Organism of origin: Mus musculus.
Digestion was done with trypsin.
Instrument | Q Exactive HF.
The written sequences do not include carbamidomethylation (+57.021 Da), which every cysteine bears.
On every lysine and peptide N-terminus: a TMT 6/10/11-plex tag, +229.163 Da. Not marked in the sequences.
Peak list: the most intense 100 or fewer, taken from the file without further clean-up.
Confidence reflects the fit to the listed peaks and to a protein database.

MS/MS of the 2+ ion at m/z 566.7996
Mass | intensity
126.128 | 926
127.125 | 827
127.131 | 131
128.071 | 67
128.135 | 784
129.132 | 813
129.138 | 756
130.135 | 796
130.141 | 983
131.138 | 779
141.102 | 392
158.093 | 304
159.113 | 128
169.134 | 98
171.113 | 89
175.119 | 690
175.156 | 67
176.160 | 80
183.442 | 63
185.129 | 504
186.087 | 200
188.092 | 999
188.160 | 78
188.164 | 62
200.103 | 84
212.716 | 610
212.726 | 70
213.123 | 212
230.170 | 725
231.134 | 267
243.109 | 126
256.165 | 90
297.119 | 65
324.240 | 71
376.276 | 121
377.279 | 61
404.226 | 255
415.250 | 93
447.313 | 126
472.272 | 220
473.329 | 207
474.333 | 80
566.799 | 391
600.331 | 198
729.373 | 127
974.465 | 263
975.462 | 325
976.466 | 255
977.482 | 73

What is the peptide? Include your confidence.
GQGQEGTAR, probability 0.98

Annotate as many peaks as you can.
126.128 tag reporter, 127.125 tag reporter, 127.131 tag reporter, 128.135 tag reporter, 129.132 tag reporter, 129.138 tag reporter, 130.135 tag reporter, 130.141 tag reporter, 131.138 tag reporter, 158.093 y1-NH3, 175.119 y1, 230.170 intact tag, 404.226 y4, 415.250 b2, 472.272 b3, 566.799 parent^2, 600.331 b4, 729.373 b5

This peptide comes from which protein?
Isoform 7 of Sorbin and SH3 domain-containing protein 1 (Sorbs1, Q62417-7), residues 132 to 140; the same sequence is also encoded elsewhere (other genes: 1).